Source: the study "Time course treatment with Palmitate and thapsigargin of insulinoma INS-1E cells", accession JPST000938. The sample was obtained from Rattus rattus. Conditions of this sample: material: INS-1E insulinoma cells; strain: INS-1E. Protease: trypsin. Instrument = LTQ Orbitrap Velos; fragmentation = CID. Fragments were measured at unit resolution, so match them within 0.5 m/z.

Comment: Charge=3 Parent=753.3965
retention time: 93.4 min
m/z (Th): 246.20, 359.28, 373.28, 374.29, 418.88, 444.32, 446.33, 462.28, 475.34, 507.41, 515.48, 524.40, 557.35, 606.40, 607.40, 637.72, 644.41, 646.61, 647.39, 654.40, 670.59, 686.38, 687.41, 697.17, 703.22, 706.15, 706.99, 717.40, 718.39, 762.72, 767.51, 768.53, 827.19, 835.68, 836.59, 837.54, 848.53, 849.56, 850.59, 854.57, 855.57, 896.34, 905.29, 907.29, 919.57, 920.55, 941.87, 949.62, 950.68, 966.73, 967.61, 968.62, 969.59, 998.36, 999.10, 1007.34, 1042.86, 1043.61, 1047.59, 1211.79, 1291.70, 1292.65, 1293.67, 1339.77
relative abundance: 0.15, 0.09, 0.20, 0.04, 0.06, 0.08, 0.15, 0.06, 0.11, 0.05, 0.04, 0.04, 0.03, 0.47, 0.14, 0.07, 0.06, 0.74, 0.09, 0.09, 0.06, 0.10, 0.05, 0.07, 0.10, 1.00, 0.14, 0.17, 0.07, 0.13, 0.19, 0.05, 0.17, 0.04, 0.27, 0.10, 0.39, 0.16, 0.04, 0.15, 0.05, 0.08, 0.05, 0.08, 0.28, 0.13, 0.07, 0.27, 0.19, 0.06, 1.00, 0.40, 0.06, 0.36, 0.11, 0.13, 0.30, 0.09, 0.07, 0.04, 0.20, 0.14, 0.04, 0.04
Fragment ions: 706.15 = b10++ | 967.61 = b6 | 646.61 = y11++ | 606.40 = y5 | 968.62 = b6 13C | 848.53 = y7 | 998.36 = b15-H2O++ | 1042.86 = b16++ | 919.57 = y8 | 949.62 = b6-H2O | 836.59 = b5-H2O | 1291.70 = y11 | 767.51 = b4 | 717.40 = y6-H2O | 827.19 = b12++ | 849.56 = y7 13C | 446.33 = y4 | 246.20 = y2 | 854.57 = b5 | 1292.65 = y11 13C | 607.40 = y5 13C | 762.72 = b11++ | 1007.34 = b15++ | 920.55 = y8 13C | 837.54 = b5-H2O 13C | 703.22 = y12++ | 654.40 = b3 | 359.28 = y3 | 907.29 = b13++ | 1047.59 = y9 | 697.17 = b10-H2O++ | 670.59 = b9++ | 768.53 = b4 13C | 507.41 = b2 | 855.57 = b5 13C | 1211.79 = b8 | 515.48 = y9-H2O++ | 1339.77 = b9 | 524.40 = y9++
Shortlist: {"[iTRAQ8plex]-SDFLSLPFQAIEC[Carbamidomethyl]SLAR": 0.99}
Monoisotopic mass: 2257.1720 Da; Matched intensity: 81%; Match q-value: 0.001; Source protein: Tudor and KH domain-containing protein (Tdrkh, A6K2Q7); Residues: 407-423; Order not shown by the fragments: S1-D2, P7-F8